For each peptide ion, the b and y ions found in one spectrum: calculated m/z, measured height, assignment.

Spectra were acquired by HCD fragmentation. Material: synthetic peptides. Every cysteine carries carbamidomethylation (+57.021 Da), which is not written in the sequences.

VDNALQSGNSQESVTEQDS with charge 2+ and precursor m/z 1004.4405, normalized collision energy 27
106.050 | 112 (y1)
221.077 | 163 (y2)
329.146 | 236 (b3)
349.135 | 999 (y3)
400.183 | 584 (b4)
478.178 | 220 (y4)
513.267 | 438 (b5)
579.226 | 688 (y5)
641.325 | 482 (b6)
678.294 | 112 (y6)
728.357 | 120 (b7)
765.326 | 202 (y7)
894.369 | 138 (y8)
899.422 | 322 (b9)
986.454 | 244 (b10)
1109.459 | 105 (y10)
1114.512 | 96 (b11)
1243.555 | 214 (b12)
1367.556 | 275 (y13)
1429.655 | 158 (b14)
1495.614 | 116 (y14)

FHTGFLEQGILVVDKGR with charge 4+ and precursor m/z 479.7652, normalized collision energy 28
175.119 | 86 (y1)
285.135 | 213 (b2)
287.669 | 86 (y5(2+))
337.203 | 200 (y6(2+))
360.235 | 275 (y3)
386.182 | 61 (b3)
393.745 | 559 (y7(2+))
416.703 | 59 (b7(2+))
443.204 | 69 (b4)
450.287 | 127 (y8(2+))
475.262 | 265 (y4)
478.798 | 999 (y9(2+))
542.827 | 422 (y10(2+))
574.331 | 671 (y5)
590.272 | 793 (b5)
607.349 | 226 (y11(2+))
673.399 | 542 (y6)
703.356 | 517 (b6)
786.483 | 413 (y7)
832.399 | 177 (b7)
956.589 | 60 (y9)

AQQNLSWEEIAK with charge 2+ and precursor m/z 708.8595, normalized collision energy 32
147.113 | 194 (y1)
200.103 | 708 (b2)
218.150 | 297 (y2)
328.162 | 160 (b3)
331.234 | 181 (y3)
442.204 | 95 (b4)
460.277 | 264 (y4)
555.289 | 125 (b5)
589.319 | 301 (y5)
642.321 | 13 (b6)
775.398 | 379 (y6)
862.430 | 999 (y7)
975.515 | 315 (y8)
1089.557 | 403 (y9)
1217.616 | 362 (y10)

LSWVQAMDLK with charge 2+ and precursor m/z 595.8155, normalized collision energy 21
147.113 | 76 (y1)
201.123 | 299 (b2)
260.197 | 187 (y2)
375.224 | 143 (y3)
387.203 | 240 (b3)
402.718 | 5 (y7(2+))
486.271 | 223 (b4)
495.758 | 999 (y8(2+))
506.264 | 134 (y4)
539.273 | 125 (y9(2+))
577.301 | 335 (y5)
614.330 | 81 (b5)
685.367 | 51 (b6)
705.360 | 795 (y6)
804.428 | 597 (y7)
816.407 | 42 (b7)
931.434 | 77 (b8)
990.508 | 477 (y8)
1044.518 | 25 (b9)
1077.540 | 278 (y9)

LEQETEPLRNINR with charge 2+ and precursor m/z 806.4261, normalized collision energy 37
175.119 | 766 (y1)
243.134 | 359 (b2)
289.162 | 120 (y2)
371.193 | 259 (b3)
393.241 | 21 (y6(2+))
402.246 | 93 (y3)
441.767 | 999 (y7(2+))
500.235 | 111 (b4)
506.288 | 105 (y8(2+))
516.289 | 302 (y4)
556.812 | 414 (y9(2+))
601.283 | 48 (b5)
621.333 | 83 (y10(2+))
672.390 | 21 (y5)
685.363 | 608 (y11(2+))
730.325 | 19 (b6)
749.884 | 107 (y12(2+))
882.527 | 131 (y7)
1011.569 | 26 (y8)
1096.563 | 207 (b9)
1112.617 | 33 (y9)
1210.606 | 73 (b10)
1323.690 | 29 (b11)
1437.733 | 202 (b12)

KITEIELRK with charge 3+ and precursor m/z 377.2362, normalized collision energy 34
147.113 | 97 (y1)
208.653 | 102 (y3(2+))
242.186 | 53 (b2)
273.174 | 21 (y4(2+))
303.214 | 152 (y2)
329.716 | 65 (y5(2+))
343.234 | 104 (b3)
394.237 | 32 (y6(2+))
416.298 | 789 (y3)
444.761 | 138 (y7(2+))
472.277 | 155 (b4)
545.341 | 999 (y4)
585.361 | 44 (b5)
658.425 | 521 (y5)
787.467 | 289 (y6)
888.515 | 264 (y7)

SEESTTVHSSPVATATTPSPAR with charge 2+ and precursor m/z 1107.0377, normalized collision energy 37
175.119 | 80 (y1)
217.082 | 130 (b2)
343.209 | 64 (y3)
346.124 | 99 (b3)
527.294 | 126 (y5)
740.381 | 130 (y15(2+))
800.426 | 103 (y8)
871.379 | 135 (b8)
901.474 | 97 (y9)
958.411 | 98 (b9)
972.511 | 120 (y10)
1168.632 | 891 (y12)
1255.664 | 559 (y13)
1342.696 | 999 (y14)
1479.755 | 815 (y15)
1578.823 | 89 (y16)

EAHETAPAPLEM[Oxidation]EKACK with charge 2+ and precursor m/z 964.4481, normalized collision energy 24
307.143 | 85 (y2)
338.146 | 110 (b3)
378.181 | 83 (y3)
467.188 | 316 (b4)
568.236 | 232 (b5)
639.273 | 999 (b6)
807.363 | 165 (b8)
864.408 | 280 (y15(2+))
891.395 | 108 (b16(2+))
1121.533 | 136 (y9)
1289.623 | 707 (y11)
1461.708 | 102 (y13)

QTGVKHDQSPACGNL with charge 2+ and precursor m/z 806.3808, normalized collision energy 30
230.114 | 210 (b2)
246.145 | 204 (y2)
386.203 | 115 (b4)
463.197 | 248 (y4)
575.286 | 136 (b11(2+))
631.287 | 999 (y6)
683.812 | 144 (b13(2+))
691.828 | 124 (y13(2+))
718.319 | 329 (y7)
740.833 | 123 (b14(2+))
894.443 | 173 (b8)
981.475 | 361 (b9)
1098.463 | 250 (y10)
1149.565 | 196 (b11)
1366.617 | 130 (b13)

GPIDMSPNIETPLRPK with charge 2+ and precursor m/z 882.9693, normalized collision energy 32
147.113 | 26 (y1)
155.081 | 340 (b2)
244.166 | 87 (y2)
268.166 | 109 (b3)
383.193 | 334 (b4)
400.267 | 34 (y3)
513.351 | 11 (y4)
514.233 | 101 (b5)
582.840 | 126 (y10(2+))
601.265 | 130 (b6)
610.404 | 290 (y5)
626.356 | 52 (y11(2+))
691.877 | 43 (y12(2+))
711.451 | 235 (y6)
749.390 | 54 (y13(2+))
805.932 | 10 (y14(2+))
840.494 | 230 (y7)
854.459 | 27 (y15(2+))
925.445 | 13 (b9)
953.578 | 76 (y8)
1054.487 | 12 (b10)
1067.621 | 64 (y9)
1155.535 | 11 (b11)
1164.674 | 999 (y10)
1251.706 | 436 (y11)
1382.746 | 138 (y12)
1497.773 | 162 (y13)
1521.773 | 33 (b14)
1610.857 | 33 (y14)

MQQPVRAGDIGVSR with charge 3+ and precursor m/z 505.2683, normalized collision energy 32
175.119 | 47 (y1)
260.106 | 209 (b2)
262.151 | 16 (y2)
266.166 | 3 (y5(2+))
361.219 | 9 (y3)
370.697 | 2 (b6(2+))
388.165 | 37 (b3)
418.241 | 79 (y4)
465.759 | 34 (y9(2+))
492.240 | 1 (b9(2+))
515.294 | 26 (y10(2+))
531.325 | 210 (y5)
563.820 | 999 (y11(2+))
627.849 | 684 (y12(2+))
646.352 | 14 (y6)
691.879 | 218 (y13(2+))
703.373 | 21 (y7)
774.410 | 35 (y8)
983.473 | 9 (b9)